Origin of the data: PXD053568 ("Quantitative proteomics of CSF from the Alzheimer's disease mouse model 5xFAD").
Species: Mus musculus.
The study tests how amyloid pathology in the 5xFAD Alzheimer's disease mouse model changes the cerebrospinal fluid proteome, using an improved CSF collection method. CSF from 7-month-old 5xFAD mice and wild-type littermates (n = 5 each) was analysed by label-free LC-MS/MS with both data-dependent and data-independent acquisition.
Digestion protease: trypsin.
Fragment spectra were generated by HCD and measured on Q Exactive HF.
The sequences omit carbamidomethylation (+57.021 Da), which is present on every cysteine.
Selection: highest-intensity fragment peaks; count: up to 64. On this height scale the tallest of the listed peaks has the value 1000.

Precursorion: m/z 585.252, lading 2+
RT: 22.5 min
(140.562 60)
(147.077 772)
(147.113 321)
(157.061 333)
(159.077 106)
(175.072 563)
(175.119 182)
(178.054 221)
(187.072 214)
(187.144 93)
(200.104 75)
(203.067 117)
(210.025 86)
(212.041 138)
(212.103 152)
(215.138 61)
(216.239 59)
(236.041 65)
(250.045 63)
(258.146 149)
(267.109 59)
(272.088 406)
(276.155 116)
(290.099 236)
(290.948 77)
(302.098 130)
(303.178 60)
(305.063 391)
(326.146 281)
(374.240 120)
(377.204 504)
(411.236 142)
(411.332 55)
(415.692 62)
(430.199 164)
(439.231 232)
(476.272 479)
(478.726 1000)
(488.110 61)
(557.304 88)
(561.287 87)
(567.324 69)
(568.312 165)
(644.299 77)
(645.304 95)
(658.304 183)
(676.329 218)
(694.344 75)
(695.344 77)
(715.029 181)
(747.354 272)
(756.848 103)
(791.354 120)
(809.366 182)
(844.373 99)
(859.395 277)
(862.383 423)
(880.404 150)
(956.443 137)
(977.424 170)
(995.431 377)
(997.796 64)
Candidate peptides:
1) SSDADW[+31.9898]VTEK 90%
Chemical formula: C48H72N12O22
Explained intensity: 47%
Backbone bonds with an ion: 8 of 9
Matched peaks: 147.08 -> a2; 147.11 -> y1; 157.06 -> b2-H2O; 159.08 -> internal-DA-CO; 175.07 -> b2; 187.07 -> internal-DA; 203.07 -> internal-SD; 258.15 -> y2-H2O; 272.09 -> b3-H2O; 276.16 -> y2; 290.10 -> b3; 302.10 -> internal-DAD; 377.20 -> y3; 476.27 -> y4; 676.33 -> y5-H2O; 694.34 -> y5; 791.35 -> y6-H2O; 809.37 -> y6; 880.40 -> y7; 977.42 -> y8-H2O; 995.43 -> y8